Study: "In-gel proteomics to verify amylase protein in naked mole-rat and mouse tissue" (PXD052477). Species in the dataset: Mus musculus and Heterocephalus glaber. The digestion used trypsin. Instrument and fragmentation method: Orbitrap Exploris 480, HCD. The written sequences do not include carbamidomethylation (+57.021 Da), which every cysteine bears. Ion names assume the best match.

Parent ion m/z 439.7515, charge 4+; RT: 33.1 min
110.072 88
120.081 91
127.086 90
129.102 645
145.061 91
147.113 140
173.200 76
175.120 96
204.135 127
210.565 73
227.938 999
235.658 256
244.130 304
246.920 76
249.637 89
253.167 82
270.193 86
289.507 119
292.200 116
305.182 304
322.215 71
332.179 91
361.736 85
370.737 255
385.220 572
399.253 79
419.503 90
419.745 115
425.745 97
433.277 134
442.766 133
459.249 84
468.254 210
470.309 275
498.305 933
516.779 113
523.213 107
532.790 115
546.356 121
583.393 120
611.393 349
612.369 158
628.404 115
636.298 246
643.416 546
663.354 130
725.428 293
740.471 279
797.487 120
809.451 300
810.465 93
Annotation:
- 147.11: y1 +K
- 204.14: y2 +G
- 305.18: y3 +T
- 433.28: y4 +K
- 546.36: y5 +L
- 643.42: y6 +P
- 322.22: y6^2
- 740.47: y7 +P
- 370.74: y7^2
- 797.49: y8 +G
- 399.25: y8^2
- 442.77: y9^2 +S
- 270.19: b2 +LR
- 385.22: b3 +D
- 498.31: b4 +I
- 611.39: b5 +L
- 725.43: b6 +N
- 129.10: y1-H2O
- 361.74: y7-H2O^2
- 253.17: b2-NH3
- 127.09: b2-NH3^2
- 470.31: a4
- 583.39: a5
- 145.06: internal-SG
Likeliest peptide: LRDILNM(ox)SGPPLKTGK (confidence 0.99)
PTMs: oxidation on M7
Molecular formula: C76H134N22O23S
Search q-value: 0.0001
Protein match: Cytosol aminopeptidase (LAP3, G5APR2)
Organism: Heterocephalus glaber
Neutral mass: 1754.977 Da
Residues the ladder does not order: L1-R2